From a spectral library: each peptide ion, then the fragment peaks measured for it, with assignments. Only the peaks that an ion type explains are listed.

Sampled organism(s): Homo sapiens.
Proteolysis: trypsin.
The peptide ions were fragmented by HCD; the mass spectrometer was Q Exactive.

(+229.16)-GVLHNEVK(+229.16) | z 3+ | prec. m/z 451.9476
102.055:0.022 "Imm-E"
110.072:1.000 "Imm-H"
230.170:0.273 "cleaved tag"
252.108:0.038 "int. HN"
259.196:0.014 "a1"
287.192:0.150 "b1"
318.705:0.065 "b4++"
358.265:0.213 "a2"
375.728:0.042 "b5++"
376.276:0.331 "y1"
386.261:0.489 "b2"
431.740:0.014 "b6-NH3++"
471.350:0.106 "a3"
475.345:0.132 "y2"
499.345:0.519 "b3"
586.375:0.033 "y3-H2O"
604.389:0.071 "y3"
636.406:0.017 "b4"
701.399:0.019 "y4-NH3"
718.431:0.065 "y4"
Reliability: very strong

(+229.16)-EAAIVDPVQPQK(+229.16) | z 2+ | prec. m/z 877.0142
230.170:0.678 "cleaved tag"
325.188:0.042 "int. PVQ"
331.218:0.099 "a1"
359.212:0.242 "b1"
376.276:0.278 "y1"
402.259:0.046 "a2"
430.249:0.245 "b2"
473.287:0.038 "a3"
501.286:0.551 "b3"
504.337:0.037 "y2"
601.387:1.000 "y3"
614.370:0.468 "b4"
712.425:0.184 "y4-NH3"
713.435:0.261 "b5"
729.447:0.153 "y4"
828.466:0.875 "b6"
908.528:0.039 "y6-NH3"
925.564:0.616 "y6"
1024.590:0.135 "b8"
1040.580:0.088 "y7"
1139.654:0.091 "y8"
1152.627:0.100 "b9"
Reliability: very strong

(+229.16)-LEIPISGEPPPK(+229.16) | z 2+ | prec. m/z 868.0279
230.171:0.438 "cleaved tag"
315.260:0.114 "a1"
343.255:0.201 "b1"
376.276:0.226 "y1"
444.304:0.131 "a2"
472.298:0.989 "b2"
473.326:0.219 "y2"
484.241:0.047 "int. PISGE"
557.388:0.192 "a3"
570.383:0.364 "y3"
581.296:0.042 "int. PISGEP"
585.382:0.567 "b3"
667.436:1.000 "y4"
682.435:0.052 "b4"
795.518:0.079 "b5"
853.499:0.042 "y6"
882.557:0.042 "b6"
939.571:0.049 "b7"
940.536:0.077 "y7"
1040.624:0.067 "a8"
1068.617:0.235 "b8"
1150.670:0.204 "y9"
Reliability: very strong